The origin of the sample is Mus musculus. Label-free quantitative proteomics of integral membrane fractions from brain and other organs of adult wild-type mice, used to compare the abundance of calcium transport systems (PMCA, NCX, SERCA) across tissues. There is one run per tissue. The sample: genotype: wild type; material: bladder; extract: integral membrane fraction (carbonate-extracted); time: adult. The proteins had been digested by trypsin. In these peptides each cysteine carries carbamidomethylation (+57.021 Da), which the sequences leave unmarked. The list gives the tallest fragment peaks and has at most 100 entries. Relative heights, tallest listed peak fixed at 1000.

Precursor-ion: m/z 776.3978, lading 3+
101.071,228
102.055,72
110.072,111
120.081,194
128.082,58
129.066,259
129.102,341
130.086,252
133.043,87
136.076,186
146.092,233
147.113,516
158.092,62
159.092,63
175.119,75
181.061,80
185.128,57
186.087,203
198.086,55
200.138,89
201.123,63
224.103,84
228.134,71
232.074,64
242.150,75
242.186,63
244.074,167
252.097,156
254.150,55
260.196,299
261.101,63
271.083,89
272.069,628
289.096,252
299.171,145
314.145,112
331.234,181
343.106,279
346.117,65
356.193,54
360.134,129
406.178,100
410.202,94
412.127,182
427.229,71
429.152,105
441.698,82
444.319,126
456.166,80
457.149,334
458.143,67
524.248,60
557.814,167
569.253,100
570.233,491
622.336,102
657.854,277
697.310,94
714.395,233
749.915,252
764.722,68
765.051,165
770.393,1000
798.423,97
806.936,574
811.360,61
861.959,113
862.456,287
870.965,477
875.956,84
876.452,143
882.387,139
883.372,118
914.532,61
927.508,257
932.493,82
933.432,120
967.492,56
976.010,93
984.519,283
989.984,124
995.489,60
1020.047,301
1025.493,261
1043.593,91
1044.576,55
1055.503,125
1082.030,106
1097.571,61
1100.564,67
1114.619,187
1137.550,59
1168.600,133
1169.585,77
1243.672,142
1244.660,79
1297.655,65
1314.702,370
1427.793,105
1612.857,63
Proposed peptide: QCANLQNAIAEAEQRGELALK (very strong)
Chemical formula: C96H163N31O34S; Cleavages seen: 15 of 20; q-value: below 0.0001; Taxon: Mus musculus; Residues whose order the peaks leave open: Q1-C2, E13-E17
Matched peaks:
101.071  a1
102.055  immonium E
129.102  y1-18
130.086  y1-17
133.043  immonium C(cam)
147.113  y1
158.092  internal-AN-28
185.128  internal-AI
186.087  internal-AN
200.138  internal-NL-28
228.134  internal-NL
232.074  internal-CA
242.150  internal-LQ
242.186  y2-18
260.196  y2
261.101  a2
271.083  b2-18
272.069  b2-17
289.096  b2
299.171  internal-ANL
314.145  internal-QNA
331.234  y3
343.106  b3-17
346.117  internal-CAN
356.193  internal-NLQ
360.134  b3
427.229  internal-ANLQ
444.319  y4
456.166  b4-18
457.149  b4-17
557.814  y10^2+
569.253  b5-18
570.233  b5-17
622.336  y11^2+
657.854  y12^2+
697.310  b6-18
714.395  y13^2+
749.915  y14^2+
770.393  p-18^3+
798.423  y15-17^2+
806.936  y15^2+
861.959  y16-18^2+
862.456  y16-17^2+
870.965  y16^2+
882.387  b8-18
883.372  b8-17
927.508  y17^2+
933.432  b17-18^2+
976.010  y18-17^2+
1020.047  y19^2+
1025.493  b19-18^2+
1043.593  y9
1082.030  b20-18^2+
1114.619  y10
1243.672  y11
1314.702  y12
1427.793  y13
1612.857  y15